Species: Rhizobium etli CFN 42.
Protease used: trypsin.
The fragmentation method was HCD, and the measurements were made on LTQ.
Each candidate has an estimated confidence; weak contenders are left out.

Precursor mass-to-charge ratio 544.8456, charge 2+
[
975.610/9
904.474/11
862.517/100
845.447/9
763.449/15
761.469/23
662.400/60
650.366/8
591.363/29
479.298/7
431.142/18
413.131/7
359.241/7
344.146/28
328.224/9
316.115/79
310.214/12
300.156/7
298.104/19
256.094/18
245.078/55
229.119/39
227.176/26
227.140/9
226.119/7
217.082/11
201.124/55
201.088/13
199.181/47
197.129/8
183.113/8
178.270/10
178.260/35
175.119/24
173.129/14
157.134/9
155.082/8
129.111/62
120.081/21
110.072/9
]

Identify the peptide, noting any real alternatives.
ILTVAGVLFR
Assignment confidence: 99%

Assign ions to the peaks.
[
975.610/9 [y9]
904.474/11 [?]
862.517/100 [y8]
845.447/9 [?]
763.449/15 [?]
761.469/23 [y7]
662.400/60 [y6]
650.366/8 [?]
591.363/29 [y5]
479.298/7 [y9-H2O++]
431.142/18 [?]
413.131/7 [?]
359.241/7 [?]
344.146/28 [?]
328.224/9 [b3]
316.115/79 [?]
310.214/12 [b3-H2O]
300.156/7 [?]
298.104/19 [?]
256.094/18 [?]
245.078/55 [?]
229.119/39 [?]
227.176/26 [b2]
227.140/9 [?]
226.119/7 [?]
217.082/11 [?]
201.124/55 [?]
201.088/13 [?]
199.181/47 [a2]
197.129/8 [?]
183.113/8 [?]
178.270/10 [?]
178.260/35 [?]
175.119/24 [y1]
173.129/14 [?]
157.134/9 [?]
155.082/8 [?]
129.111/62 [?]
120.081/21 [imm. F]
110.072/9 [?]
]

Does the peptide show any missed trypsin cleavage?
It has none.

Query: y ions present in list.
y1, y5, y6, y7, y8 and y9.

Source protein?
Transcriptional regulator protein, TetR family (RHE_CH03775, Q2K3R2), residues 15 to 24.

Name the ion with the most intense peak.
The peak at m/z 862.517 is assigned to y8, which represents the last 8 residues (TVAGVLFR), charge 1+.